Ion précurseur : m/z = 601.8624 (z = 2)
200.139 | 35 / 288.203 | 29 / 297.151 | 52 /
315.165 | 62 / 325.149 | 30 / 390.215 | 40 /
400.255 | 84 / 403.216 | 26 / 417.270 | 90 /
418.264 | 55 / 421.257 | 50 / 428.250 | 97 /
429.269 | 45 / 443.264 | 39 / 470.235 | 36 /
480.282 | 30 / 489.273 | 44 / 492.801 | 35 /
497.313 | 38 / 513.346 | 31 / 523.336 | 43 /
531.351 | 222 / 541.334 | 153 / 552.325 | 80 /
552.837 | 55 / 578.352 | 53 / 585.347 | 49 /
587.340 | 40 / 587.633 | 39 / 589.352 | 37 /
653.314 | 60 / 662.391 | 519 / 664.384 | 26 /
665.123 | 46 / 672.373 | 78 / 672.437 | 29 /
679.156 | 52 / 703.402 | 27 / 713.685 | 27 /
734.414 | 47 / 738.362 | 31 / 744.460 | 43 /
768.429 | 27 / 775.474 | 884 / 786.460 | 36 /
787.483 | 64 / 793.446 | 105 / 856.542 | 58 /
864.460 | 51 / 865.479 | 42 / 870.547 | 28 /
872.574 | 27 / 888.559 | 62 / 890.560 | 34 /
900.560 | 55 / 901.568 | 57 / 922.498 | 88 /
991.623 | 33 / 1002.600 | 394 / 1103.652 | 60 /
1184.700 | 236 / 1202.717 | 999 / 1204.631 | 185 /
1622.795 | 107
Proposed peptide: VTNILMLK(hib)GK (low); else VTNLLMLK(hib)GK (low); else VTNILMLKGK(hib) (very low)
Ions assigned under the best match: b3-H2O at 297.151, b3 at 315.165, y3-H2O at 400.255, y3 at 418.264, b4 at 428.250, y4 at 531.351, b5 at 541.334, y9^2 at 552.325, y5 at 662.391, b6 at 672.373, b7-NH3 at 768.429, y6 at 775.474, y7 at 888.559, y8 at 1002.600, y9 at 1103.652, p at 1202.717

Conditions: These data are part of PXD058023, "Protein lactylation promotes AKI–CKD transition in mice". The sample analysed here came from Mus musculus. Experimental condition: material: kidney. Digestion was done with trypsin. The measurements were made on timsTOF Pro. Processing: isotope clusters collapsed and converted to charge 1; other peaks left as measured.